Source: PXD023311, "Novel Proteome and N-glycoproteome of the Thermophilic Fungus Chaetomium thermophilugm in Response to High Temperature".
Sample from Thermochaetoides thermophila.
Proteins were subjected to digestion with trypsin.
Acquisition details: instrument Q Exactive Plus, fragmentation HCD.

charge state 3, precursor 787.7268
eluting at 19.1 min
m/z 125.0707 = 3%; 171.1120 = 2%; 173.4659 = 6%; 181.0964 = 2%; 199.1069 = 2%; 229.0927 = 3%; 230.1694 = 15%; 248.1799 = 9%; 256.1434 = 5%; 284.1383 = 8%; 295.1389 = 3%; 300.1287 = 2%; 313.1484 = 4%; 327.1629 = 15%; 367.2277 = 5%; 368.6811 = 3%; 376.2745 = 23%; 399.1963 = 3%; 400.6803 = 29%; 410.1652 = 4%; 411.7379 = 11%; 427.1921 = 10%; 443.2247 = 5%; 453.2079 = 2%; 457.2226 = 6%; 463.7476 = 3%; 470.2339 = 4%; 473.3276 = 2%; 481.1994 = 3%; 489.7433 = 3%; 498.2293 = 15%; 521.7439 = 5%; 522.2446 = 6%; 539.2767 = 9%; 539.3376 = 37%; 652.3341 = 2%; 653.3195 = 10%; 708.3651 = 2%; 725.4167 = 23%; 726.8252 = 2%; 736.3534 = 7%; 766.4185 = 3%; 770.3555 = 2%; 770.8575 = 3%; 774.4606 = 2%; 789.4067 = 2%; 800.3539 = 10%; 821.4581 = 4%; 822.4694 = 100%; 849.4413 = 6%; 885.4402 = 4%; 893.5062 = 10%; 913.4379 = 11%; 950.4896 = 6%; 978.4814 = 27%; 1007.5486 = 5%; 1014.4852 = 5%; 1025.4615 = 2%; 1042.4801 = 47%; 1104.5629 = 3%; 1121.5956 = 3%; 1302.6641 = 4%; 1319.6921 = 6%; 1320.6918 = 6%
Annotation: 171.11 (internal PT-CO), 181.10 (internal PT-H2O), 199.11 (internal PT), 229.09 (internal NN), 230.17 (whole tag), 256.14 (internal PW-CO), 284.14 (internal PW), 295.14 (internal PTN-H2O), 300.13 (internal NNA), 313.15 (internal PTN), 327.16 (b4^2), 367.23 (b1), 376.27 (y1), 400.68 (b5^2), 411.74 (y4^2), 427.19 (internal PTNN), 457.22 (b6^2), 498.23 (internal PTNNA), 521.74 (b7^2), 522.24 (b7^2 13C), 539.28 (b3), 539.34 (y2), 653.32 (b4), 725.42 (y3), 736.35 (b5-CH4SO), 770.36 (b12^2), 770.86 (b12^2 13C), 800.35 (b5), 822.47 (y4), 849.44 (b6-CH4SO), 885.44 (a6), 893.51 (y5), 913.44 (b6), 978.48 (b7-CH4SO), 1007.55 (y6), 1014.49 (a7), 1025.46 (b7-NH3), 1042.48 (b7), 1104.56 (y7-NH3), 1121.60 (y7), 1302.66 (y9-NH3), 1319.69 (y9), 1320.69 (y9 13C)
Best hit: [TMT6plex]-HGDNM[Oxidation]LEPTNNAPWYK[TMT6plex]
Match probability: 0.99
Calculated mass: 2360.1625 Da
Precursor mass error: -1.7 ppm
Share of listed intensity explained: 87%
Backbone bonds with an ion: 13 of 15
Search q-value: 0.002
Protein: Elongation factor 1-alpha (CTHT_0012210, G0S136)
Stretches of unproven order: G2-D3, P8-T9